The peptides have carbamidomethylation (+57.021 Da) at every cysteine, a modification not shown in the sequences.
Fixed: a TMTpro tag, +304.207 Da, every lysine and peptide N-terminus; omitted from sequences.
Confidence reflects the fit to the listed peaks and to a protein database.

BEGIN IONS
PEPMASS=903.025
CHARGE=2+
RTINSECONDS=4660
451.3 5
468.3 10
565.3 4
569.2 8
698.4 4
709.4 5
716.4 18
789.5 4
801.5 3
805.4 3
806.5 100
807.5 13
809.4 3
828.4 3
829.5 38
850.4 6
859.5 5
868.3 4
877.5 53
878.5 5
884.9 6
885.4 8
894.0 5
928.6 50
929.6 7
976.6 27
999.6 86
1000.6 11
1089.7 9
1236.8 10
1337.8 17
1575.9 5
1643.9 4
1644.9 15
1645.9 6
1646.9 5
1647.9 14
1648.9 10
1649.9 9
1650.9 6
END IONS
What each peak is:
451.3,y1 +K
565.3,y2 +N
709.4,y4 +GS
806.5,y5 +P
877.5,y6 +A
976.6,y7 +V
1089.7,y8 +I
1236.8,y9 +F
1337.8,y10 +T
468.3,b1 +Y
569.2,b2 +T
716.4,b3 +F
829.5,b4 +I
928.6,b5 +V
999.6,b6 +A
789.5,y5-NH3
859.5,y6-H2O
698.4,b3-H2O
801.5,a4
894.0,prec-H2O++
807.5,y5 iso1
878.5,y6 iso1
929.6,b5 iso1
1000.6,b6 iso1
Assignment: YTFIVAPGSNK [0.99]
Chemical formula: C72[13C]14H135N15[15N]4O22; Monoisotopic mass: 1804.0380 Da; Share of listed intensity explained: 82%; Bonds covered: 9 of 10; Measured neutral mass: 1804.035 Da; Order taken from the database: G8-S9

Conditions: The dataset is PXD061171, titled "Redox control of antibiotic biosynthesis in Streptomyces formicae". The sample material stems from Streptomyces formicae. The sample: material: whole-cell biomass; medium: SFM agar; time: 5 days growth. Digestion: trypsin. Fragmentation: CID; instrument: Orbitrap Eclipse. Fragment m/z values are accurate only to about 0.5.